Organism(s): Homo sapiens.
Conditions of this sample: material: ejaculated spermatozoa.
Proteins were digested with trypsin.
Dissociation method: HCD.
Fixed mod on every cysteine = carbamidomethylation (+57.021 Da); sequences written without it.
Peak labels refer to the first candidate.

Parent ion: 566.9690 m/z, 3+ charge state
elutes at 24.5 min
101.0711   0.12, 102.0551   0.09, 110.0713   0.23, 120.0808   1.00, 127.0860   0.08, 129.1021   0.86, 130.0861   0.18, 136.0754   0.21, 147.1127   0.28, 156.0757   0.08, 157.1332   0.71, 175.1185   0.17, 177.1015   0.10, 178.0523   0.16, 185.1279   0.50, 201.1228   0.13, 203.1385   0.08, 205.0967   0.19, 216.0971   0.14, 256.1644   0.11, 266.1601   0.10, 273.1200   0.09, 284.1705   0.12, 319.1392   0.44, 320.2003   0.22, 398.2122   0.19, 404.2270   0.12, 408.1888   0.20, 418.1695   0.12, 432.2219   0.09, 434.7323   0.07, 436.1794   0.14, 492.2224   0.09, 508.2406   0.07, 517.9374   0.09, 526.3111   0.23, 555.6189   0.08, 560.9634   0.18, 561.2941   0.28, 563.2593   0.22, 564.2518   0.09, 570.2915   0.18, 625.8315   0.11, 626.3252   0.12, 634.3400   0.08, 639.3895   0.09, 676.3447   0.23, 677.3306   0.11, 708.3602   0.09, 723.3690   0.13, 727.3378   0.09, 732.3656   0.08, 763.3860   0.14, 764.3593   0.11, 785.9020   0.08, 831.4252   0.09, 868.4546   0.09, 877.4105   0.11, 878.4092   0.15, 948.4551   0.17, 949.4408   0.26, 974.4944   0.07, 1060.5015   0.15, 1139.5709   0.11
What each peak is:
  147.1127 y1 +K
  284.1705 y2 +H
  398.2122 y3 +N
  526.3111 y4 +K
  639.3895 y5 +I
  320.2003 y5(2+)
  868.4546 y7 +ND
  434.7323 y7(2+)
  1139.5709 y10 +N[Deamidated]GV
  570.2915 y10(2+)
  634.3400 y11(2+) +K
  205.0967 b2 +FG
  319.1392 b3 +N
  432.2219 b4 +L
  732.3656 b7 +KN[Deamidated]G
  831.4252 b8 +V
  1060.5015 b10 +ND
  708.3602 b13(2+) +IKN
  129.1021 y1-18
  130.0861 y1-17
  266.1601 y2-18
  625.8315 y11-17(2+)
  177.1015 a2
  404.2270 a4
  560.9634 precursor-18(3+)
  561.2941 precursor-17(3+)
  110.0713 imm. H
  120.0808 imm. F
Shortlist:
#1 FGNLKN[Deamidated]GVNDIKNHK (confidence 99%)
Monoisotopic mass: 1697.8849 Da; Share of listed intensity explained: 52%; Backbone bonds with an ion: 11 of 14; Source protein: cAMP-dependent protein kinase catalytic subunit alpha (PRKACA, P17612); Position in protein: 282-296; Species: Homo sapiens; Residues the ladder does not order: F1-G2, N6-G7, N9-D10